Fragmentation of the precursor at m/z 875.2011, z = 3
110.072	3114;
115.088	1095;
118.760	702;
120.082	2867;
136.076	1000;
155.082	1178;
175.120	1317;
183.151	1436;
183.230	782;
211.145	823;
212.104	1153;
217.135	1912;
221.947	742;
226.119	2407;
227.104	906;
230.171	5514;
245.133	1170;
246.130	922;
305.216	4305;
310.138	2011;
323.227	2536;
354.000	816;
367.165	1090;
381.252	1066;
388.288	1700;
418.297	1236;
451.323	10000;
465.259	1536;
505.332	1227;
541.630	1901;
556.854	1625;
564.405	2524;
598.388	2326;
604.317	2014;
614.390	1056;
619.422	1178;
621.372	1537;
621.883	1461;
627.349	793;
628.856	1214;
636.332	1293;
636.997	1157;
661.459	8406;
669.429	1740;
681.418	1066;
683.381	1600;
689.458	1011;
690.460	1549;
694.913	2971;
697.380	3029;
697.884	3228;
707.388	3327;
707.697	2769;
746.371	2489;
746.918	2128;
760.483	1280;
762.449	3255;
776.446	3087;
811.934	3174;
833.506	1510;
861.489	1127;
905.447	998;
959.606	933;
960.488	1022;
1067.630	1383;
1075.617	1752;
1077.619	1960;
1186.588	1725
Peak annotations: 120.082: immonium F; 136.076: immonium Y; 305.216: cleaved tag; 451.323: y(1); 556.854: b(4)²⁺; 564.405: y(2); 621.372: b(5)²⁺; 661.459: y(3); 694.913: b(6)²⁺; 776.446: b(7)²⁺; 861.489: b(9)²⁺; 959.606: y(6)
Possible identities:
1. [+304.2071]-FK[+304.2071]LDEFYIGQIPLK[+304.2071] (prob. 0.99)
Modified residues: a TMTpro tag on the N-terminus, a TMTpro tag on K2 and a TMTpro tag on K14
Calculated mass: 2622.5607 Da
Explained intensity: 30%
Bond coverage: 9 of 13
Order not fixed by the main ion series: F1-D4, Q10-I11

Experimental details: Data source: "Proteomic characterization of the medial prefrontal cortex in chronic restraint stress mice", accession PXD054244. The sample material stems from Mus musculus. Sample conditions: material: medial prefrontal cortex. The digesting enzyme was trypsin. For these measurements the instrument was Orbitrap Fusion Lumos.